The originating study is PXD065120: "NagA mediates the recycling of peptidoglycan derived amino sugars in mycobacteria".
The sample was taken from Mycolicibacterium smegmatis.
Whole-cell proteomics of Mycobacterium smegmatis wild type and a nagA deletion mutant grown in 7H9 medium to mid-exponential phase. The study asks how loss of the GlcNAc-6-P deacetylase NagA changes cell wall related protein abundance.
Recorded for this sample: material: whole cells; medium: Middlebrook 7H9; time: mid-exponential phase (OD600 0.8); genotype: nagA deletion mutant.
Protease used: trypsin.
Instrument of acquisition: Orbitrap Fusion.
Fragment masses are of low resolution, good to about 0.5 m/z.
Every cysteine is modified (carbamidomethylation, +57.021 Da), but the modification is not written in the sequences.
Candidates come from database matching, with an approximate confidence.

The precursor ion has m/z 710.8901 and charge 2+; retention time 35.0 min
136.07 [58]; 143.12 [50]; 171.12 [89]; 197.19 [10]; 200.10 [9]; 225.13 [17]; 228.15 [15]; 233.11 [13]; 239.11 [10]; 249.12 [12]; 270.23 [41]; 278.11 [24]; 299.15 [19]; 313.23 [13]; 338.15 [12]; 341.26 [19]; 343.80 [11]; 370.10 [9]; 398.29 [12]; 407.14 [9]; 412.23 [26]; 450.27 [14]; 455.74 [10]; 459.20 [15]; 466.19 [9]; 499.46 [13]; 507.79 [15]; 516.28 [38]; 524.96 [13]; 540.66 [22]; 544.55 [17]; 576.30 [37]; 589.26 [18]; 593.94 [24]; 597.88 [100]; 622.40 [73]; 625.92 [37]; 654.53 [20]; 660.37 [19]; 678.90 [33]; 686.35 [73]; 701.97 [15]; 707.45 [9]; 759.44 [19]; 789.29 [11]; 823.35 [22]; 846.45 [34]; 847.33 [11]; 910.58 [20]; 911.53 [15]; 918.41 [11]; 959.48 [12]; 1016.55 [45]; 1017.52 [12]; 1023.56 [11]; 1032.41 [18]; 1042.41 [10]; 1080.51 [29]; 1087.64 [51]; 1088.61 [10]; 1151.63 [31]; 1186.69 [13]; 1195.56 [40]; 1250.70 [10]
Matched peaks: y5+ 589.26, y6+ 686.35, y7+ 823.35, y7++ 412.23, y8+ 910.58, y8++ 455.74, y9+ 1023.56, y10+ 1080.51, y11+ 1151.63, y11++ 576.30, y12+ 1250.70, y12++ 625.92, b2+ 171.12, b4+ 341.26, b5+ 398.29, a2+ 143.12, a4+ 313.23, a8+ 707.45, b3+ or y2-H2O+ 270.23, prec-H2O++ 701.97
Candidate: AVVAGLSHPM(ox)GPLR
ID confidence: high, 99%
Mass error: -0.0 ppm
Share of listed intensity explained: 37%
Source protein: 3-hydroxybutyryl-CoA dehydrogenase FadB2 (fadB2, I7F734)
Protein positions: 221-234
Precursor neutral mass: 1419.766 Da
Order taken from the database: A1-V2, M10-R14